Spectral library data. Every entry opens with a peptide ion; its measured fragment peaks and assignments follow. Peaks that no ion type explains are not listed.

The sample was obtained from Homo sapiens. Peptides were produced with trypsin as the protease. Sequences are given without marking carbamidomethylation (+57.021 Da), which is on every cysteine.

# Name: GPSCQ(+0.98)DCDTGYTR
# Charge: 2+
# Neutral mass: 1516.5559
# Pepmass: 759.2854
 m/z (Th) rel_int %       Ion
  127.087     55.83       a2+
  133.044      8.28 C(cam) immonium
  136.076      9.95 Y immonium
  155.082     45.56       b2+
  175.120     27.78       y1+
  185.093     11.26 PS internal
  242.115     17.83       b3+
  259.142     11.84   y2-NH3+
  276.166     10.72       y2+
  496.255     16.20       y4+
  597.303     48.13       y5+
  629.735      7.80 y10-H2O++
  712.334     22.03       y6+
  730.783     14.77     y12++
  872.359     49.64       y7+
  987.381     61.39       y8+
 1116.429     62.17       y9+
 1276.442     28.37      y10+
 1345.484      7.32  y11-H2O+
 1363.481    100.00      y11+
END
Confidence in the match: confident